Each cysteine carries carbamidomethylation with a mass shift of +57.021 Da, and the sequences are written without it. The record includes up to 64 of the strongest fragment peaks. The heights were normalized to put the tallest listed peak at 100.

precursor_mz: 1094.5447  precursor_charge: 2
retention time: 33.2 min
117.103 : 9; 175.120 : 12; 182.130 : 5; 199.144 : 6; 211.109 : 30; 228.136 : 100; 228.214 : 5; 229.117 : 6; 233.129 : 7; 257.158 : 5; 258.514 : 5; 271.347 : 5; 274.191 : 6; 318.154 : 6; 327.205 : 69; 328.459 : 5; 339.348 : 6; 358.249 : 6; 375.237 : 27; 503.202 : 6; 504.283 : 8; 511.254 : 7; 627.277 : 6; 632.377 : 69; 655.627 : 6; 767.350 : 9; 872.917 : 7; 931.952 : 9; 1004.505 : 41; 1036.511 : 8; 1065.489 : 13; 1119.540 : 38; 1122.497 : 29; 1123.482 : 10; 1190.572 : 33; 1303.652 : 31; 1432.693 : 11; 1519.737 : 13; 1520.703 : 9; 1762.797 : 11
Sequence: VQVVENSELADEQDKETVR
Chance of being right: 99%
Also possible: none
Formula: C90H150N26O37
Theoretical neutral mass: 2187.0655 Da
Mass error: +4.3 ppm
Explained intensity: 76%
Protein's organism: Homo sapiens
Order taken from the database: V1-Q2, E5-N6, E12-D14
Matched peaks:
175.120	y1
274.191	y2
375.237	y3
504.283	y4
632.377	y5
1004.505	y8
1119.540	y9
1190.572	y10
1303.652	y11
1432.693	y12
1519.737	y13
1762.797	y15
228.136	b2
327.205	b3
257.158	y2-NH3
872.917	y15-H2O(2+)
1036.511	y18-NH3(2+)
211.109	b2-NH3
199.144	VV internal

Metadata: Sampled organism(s): Homo sapiens. Fragmentation by HCD.